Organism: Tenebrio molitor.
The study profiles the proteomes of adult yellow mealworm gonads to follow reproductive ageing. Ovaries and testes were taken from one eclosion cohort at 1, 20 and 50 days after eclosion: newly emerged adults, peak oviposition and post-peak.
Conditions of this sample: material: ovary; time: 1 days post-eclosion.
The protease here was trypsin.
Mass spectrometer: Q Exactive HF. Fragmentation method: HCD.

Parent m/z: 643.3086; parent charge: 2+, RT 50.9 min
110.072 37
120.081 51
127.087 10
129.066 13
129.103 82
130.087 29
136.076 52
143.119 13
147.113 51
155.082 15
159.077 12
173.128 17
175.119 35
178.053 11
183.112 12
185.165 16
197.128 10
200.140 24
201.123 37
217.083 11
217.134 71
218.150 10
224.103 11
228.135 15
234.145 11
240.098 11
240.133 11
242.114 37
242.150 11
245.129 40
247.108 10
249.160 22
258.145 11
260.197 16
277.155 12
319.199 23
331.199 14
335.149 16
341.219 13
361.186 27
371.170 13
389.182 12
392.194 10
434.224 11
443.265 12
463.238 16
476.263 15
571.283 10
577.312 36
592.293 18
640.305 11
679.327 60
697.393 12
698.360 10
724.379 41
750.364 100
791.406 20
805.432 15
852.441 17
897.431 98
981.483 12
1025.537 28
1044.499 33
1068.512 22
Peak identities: [(120.081, "F immonium"), (129.103, "y1-H2O"), (130.087, "y1-NH3"), (147.113, "y1"), (200.140, "y2-H2O"), (201.123, "y2-NH3"), (218.150, "y2"), (224.103, "b3-H2O"), (242.114, "b3"), (319.199, "y3"), (361.186, "a4"), (371.170, "b4-H2O"), (389.182, "b4"), (434.224, "y4"), (463.238, "int(PFFA)"), (571.283, "y11^2"), (592.293, "y6"), (679.327, "y7"), (750.364, "y8"), (897.431, "y9"), (1044.499, "y10")]
Interpretation: SGPFFASSADTAK (99%)
Mods: none
Molecular formula: C57H84N14O20
Monoisotopic mass: 1284.5986 Da
Precursor error: +3.1 ppm
Matched intensity: 48%
Protein: Uncharacterized protein (GEV33_012917, A0A8J6L329)
Species: Tenebrio molitor
Order not fixed by the main ion series: S1-G2, S8-A9